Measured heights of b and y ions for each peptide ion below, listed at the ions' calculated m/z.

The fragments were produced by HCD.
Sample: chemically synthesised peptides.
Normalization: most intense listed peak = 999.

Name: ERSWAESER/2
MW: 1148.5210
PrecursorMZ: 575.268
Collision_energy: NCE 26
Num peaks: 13
175.119 324 y1
286.151 87 b2
304.162 31 y2
391.194 290 y3
510.746 999 y8 2+
520.236 32 y4
591.273 95 y5
630.299 28 b5
759.342 267 b6
777.353 40 y6
846.374 32 b7
864.385 240 y7
975.417 310 b8

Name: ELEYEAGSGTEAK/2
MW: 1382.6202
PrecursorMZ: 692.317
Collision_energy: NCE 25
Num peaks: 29
147.113 56 y1
218.150 95 y2
243.134 374 b2
325.161 2 y7 2+
347.193 50 y3
360.680 2 y8 2+
372.177 359 b3
425.201 13 y9 2+
448.240 39 y4
505.262 163 y5
506.733 108 y10 2+
535.240 81 b4
571.254 57 y11 2+
592.294 160 y6
627.796 24 y12 2+
649.315 849 y7
664.282 81 b5
720.352 999 y8
735.320 52 b6
792.341 12 b7
849.395 617 y9
879.373 11 b8
936.395 2 b9
1012.458 540 y10
1037.442 4 b10
1141.501 320 y11
1166.485 7 b11
1237.522 6 b12
1254.585 4 y12

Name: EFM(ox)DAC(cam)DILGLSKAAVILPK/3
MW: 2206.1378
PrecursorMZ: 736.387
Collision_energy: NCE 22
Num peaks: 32
147.113 6 y1
244.166 104 y2
277.118 63 b2
357.250 25 y3
420.289 31 y8 2+
424.154 44 b3
463.805 87 y9 2+
470.334 16 y4
520.347 32 y10 2+
539.181 13 b4
548.858 225 y11 2+
569.402 22 y5
605.400 148 y12 2+
610.218 26 b5
640.439 30 y6
661.942 76 y13 2+
711.476 56 y7
719.456 350 y14 2+
770.248 6 b6
799.471 999 y15 2+
819.879 6 b15 2+
834.990 407 y16 2+
839.571 7 y8
869.413 9 b16 2+
892.503 900 y17 2+
925.955 11 b17 2+
926.603 13 y9
966.021 239 y18 2+
998.359 4 b8
1096.709 17 y11
1168.465 4 b10
1209.793 4 y12

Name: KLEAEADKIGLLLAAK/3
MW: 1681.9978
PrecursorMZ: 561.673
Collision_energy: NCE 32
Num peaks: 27
147.113 662 y1
218.150 264 y2
242.186 95 b2
289.187 248 y3
371.229 106 b3
402.271 137 y4
442.266 56 b4
463.823 63 y9 2+
499.779 137 b9 2+
515.355 208 y5
556.856 63 y11 2+
571.309 212 b5
621.377 72 y12 2+
628.439 59 y6
641.374 104 b12 2+
642.346 147 b6
656.895 174 y13 2+
685.461 999 y7
697.916 57 b13 2+
721.417 447 y14 2+
733.435 48 b14 2+
757.373 434 b7
777.959 337 y15 2+
798.545 450 y8
885.468 269 b8
926.640 80 y9
1112.704 60 y11

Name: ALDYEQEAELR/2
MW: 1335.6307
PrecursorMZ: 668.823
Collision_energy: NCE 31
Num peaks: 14
175.119 211 y1
185.128 464 b2
288.203 209 y2
300.155 504 b3
417.246 107 y3
463.219 25 b4
488.283 247 y4
592.261 43 b5
617.325 295 y5
745.384 644 y6
849.362 29 b7
874.427 670 y7
1037.490 575 y8
1152.517 999 y9

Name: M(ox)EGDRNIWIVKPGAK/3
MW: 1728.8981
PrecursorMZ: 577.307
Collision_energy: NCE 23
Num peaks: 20
147.113 214 y1
277.085 110 b2
300.197 108 y6 2+
356.739 221 y7 2+
360.142 109 b6 2+
372.224 268 y4
416.685 457 b7 2+
449.779 532 y8 2+
500.319 250 y5
509.724 999 b8 2+
566.266 815 b9 2+
599.388 977 y6
712.472 844 y7
719.278 68 b6
756.885 69 b13 2+
791.939 177 y14 2+
832.362 599 b7
898.551 444 y8
1018.441 251 b8
1230.594 68 b10

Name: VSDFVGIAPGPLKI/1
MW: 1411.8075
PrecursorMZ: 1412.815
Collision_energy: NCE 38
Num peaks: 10
187.108 60 b2
260.197 572 y2
302.135 424 b3
373.281 92 y3
449.203 233 b4
470.334 376 y4
527.355 318 y5
605.293 117 b6
624.408 999 y6
695.445 275 y7

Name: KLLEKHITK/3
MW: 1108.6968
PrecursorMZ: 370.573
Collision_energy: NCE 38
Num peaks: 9
147.113 999 y1
242.186 122 b2
248.160 764 y2
249.655 188 y4 2+
361.245 396 y3
498.303 532 y4
626.398 213 y5
755.441 302 y6
868.525 201 y7

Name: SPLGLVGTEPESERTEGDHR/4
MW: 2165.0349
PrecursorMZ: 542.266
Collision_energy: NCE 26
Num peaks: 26
175.119 18 y1
185.092 26 b2
242.617 2 y4 2+
298.176 17 b3
312.178 223 y2
355.198 23 b4
435.712 10 y7 2+
438.201 670 y11 3+
468.282 102 b5
481.215 3 y12 3+
484.226 14 y4
500.234 13 y8 2+
514.897 4 y13 3+
533.905 4 y14 3+
543.750 127 y9 2+
566.927 8 y15 3+
567.350 84 b6
608.271 78 y10 2+
624.372 52 b7
656.797 999 y11 2+
721.319 55 y12 2+
725.419 54 b8
771.843 11 y13 2+
800.353 44 y14 2+
849.888 8 y15 2+
854.462 76 b9

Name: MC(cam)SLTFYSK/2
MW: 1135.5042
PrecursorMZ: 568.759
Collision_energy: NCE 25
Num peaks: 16
147.113 31 y1
234.145 72 y2
292.078 442 b2
379.110 81 b3
397.208 76 y3
492.194 14 b4
503.239 237 y8 2+
544.277 84 y4
593.242 9 b5
645.324 174 y5
740.311 8 b6
758.408 135 y6
845.440 999 y7
903.374 9 b7
990.406 2 b8
1005.471 370 y8

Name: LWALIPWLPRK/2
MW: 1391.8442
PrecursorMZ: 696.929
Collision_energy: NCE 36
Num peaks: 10
147.113 36 y1
300.171 355 b2
371.208 573 b3
398.745 34 y6 2+
400.267 58 y3
484.292 117 b4
796.483 999 y6
909.567 137 y7
1022.651 133 y8
1093.688 272 y9

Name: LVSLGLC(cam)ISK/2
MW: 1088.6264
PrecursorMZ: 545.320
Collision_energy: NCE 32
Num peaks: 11
147.113 135 y1
213.160 377 b2
234.145 57 y2
300.192 109 b3
347.229 49 y3
507.260 103 y4
620.344 63 y5
677.365 377 y6
790.449 165 y7
877.481 999 y8
976.550 94 y9

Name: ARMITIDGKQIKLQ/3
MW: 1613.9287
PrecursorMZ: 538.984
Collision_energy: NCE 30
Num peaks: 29
147.076 999 y1
228.146 34 b2
260.160 273 y2
287.163 64 b5 2+
315.203 16 y5 2+
359.186 44 b3
379.250 123 y6 2+
388.255 308 y3
407.761 819 y7 2+
465.274 180 y8 2+
472.270 228 b4
493.776 27 b9 2+
501.340 291 y4
521.816 35 y9 2+
557.805 300 b10 2+
573.318 533 b5
614.348 212 b11 2+
629.398 444 y5
678.395 332 b12 2+
686.402 297 b6
694.403 34 y12 2+
734.937 423 b13 2+
757.493 32 y6
801.429 888 b7
814.515 53 y7
858.450 262 b8
929.541 129 y8
986.545 119 b9
1114.604 21 b10

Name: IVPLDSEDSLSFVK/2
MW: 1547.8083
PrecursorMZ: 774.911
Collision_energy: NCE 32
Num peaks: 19
147.113 114 y1
213.160 155 b2
246.181 90 y2
310.213 21 b3
393.250 89 y3
423.297 2 b4
480.282 156 y4
593.366 46 y5
620.309 12 y11 2+
668.835 999 y12 2+
680.398 163 y6
718.369 21 y13 2+
795.425 152 y7
924.467 97 y8
1011.499 271 y9
1126.526 798 y10
1239.610 302 y11
1336.663 350 y12
1435.731 3 y13